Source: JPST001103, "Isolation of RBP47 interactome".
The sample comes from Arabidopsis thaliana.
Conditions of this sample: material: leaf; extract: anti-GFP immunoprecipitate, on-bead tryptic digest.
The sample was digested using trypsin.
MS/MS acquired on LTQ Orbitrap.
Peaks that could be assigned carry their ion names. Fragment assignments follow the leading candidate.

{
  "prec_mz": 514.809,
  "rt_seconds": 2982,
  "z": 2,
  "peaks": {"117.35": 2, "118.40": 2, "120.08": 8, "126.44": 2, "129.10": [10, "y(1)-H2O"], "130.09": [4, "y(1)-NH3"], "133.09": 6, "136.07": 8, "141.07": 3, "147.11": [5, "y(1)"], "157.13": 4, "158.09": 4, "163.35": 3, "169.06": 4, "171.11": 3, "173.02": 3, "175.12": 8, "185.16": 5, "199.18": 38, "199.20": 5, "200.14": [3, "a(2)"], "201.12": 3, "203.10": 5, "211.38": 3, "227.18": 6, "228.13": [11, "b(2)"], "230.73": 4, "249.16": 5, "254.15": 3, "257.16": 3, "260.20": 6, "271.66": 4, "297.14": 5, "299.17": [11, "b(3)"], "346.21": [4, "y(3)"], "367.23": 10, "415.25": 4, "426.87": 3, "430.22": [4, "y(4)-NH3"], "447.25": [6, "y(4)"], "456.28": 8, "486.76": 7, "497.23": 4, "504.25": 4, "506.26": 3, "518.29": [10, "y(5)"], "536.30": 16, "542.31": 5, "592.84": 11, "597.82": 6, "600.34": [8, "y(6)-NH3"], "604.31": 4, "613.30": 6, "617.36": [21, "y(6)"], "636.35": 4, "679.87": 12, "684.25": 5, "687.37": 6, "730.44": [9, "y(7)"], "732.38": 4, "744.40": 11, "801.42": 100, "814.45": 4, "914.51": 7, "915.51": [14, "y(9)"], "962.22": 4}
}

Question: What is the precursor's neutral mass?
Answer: Taking the proton mass 1.00728 off the m/z and then multiplying by 2 gives 1027.603 Da.

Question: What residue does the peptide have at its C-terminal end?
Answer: It is lysine (K).

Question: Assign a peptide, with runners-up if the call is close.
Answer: {"INALVATAQK": "secure"}

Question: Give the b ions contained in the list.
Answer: b2 and b3.